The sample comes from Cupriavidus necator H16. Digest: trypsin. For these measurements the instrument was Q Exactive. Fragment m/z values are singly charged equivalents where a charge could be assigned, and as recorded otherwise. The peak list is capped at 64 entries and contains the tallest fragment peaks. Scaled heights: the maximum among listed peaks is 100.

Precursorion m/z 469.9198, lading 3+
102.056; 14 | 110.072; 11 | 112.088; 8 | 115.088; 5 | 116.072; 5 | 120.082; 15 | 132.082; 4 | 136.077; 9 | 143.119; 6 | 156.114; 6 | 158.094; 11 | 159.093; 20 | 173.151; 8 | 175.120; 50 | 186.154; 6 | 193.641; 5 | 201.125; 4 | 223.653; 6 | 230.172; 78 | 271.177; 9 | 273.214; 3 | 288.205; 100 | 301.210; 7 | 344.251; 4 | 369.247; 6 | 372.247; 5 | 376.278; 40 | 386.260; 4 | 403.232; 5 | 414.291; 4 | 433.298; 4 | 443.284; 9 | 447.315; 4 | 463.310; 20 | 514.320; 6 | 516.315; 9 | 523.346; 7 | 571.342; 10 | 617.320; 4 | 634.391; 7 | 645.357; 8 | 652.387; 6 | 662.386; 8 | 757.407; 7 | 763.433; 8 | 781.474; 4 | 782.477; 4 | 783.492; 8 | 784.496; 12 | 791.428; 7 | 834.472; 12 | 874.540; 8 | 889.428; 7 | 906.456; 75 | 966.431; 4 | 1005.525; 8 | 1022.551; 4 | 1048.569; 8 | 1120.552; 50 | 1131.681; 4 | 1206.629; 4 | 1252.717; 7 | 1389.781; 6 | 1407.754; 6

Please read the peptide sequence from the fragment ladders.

From precursor m/z 469.9198 and charge 3+, the neutral mass comes to 1406.738 Da.

y series from the C-terminal end, starting value H2O + H+ (19.018):
y1 175.120: +156.102 = R
y2 288.205: +113.085 = L/I
y3 403.232: +115.027 = D
How far from the last y ion to MH+? 1004.51 = an unresolved gap

Here is the b series, read from the N-terminus and starting from a proton (1.007):
b ion 662.386: +661.379 = an unresolved gap
b ion 791.428: +129.042 = E
b ion 906.456: +115.028 = D
b ion 1005.525: +99.069 = V
b ion 1120.552: +115.027 = D
What remains between the final b ion and the whole peptide (MH+, less water)? 269.18 = a gap that fits L/I + R (order open)

Result: <gap 661.379>EDVDLR, incomplete where a mass is shown. L = Leu or Ile.

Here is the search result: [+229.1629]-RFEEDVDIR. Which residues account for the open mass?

661.379 = [+229.1629]-RFE (calculated 661.375)
The whole peptide comes to 1406.736 Da, against 1406.738 measured.

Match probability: 0.99
Peak assignments: 175.120 = y1, 288.205 = y2, 403.232 = y3, 193.641 = b1 2+, 662.386 = b3, 791.428 = b4, 906.456 = b5, 1005.525 = b6, 1120.552 = b7, 158.094 = y1-NH3, 271.177 = y2-NH3, 516.315 = b2-NH3, 645.357 = b3-NH3, 889.428 = b5-NH3, 634.391 = a3, 763.433 = a4, 1407.754 = precursor, 102.056 = immonium E, 112.088 = immonium R-NH3, 120.082 = immonium F, 230.172 = intact tag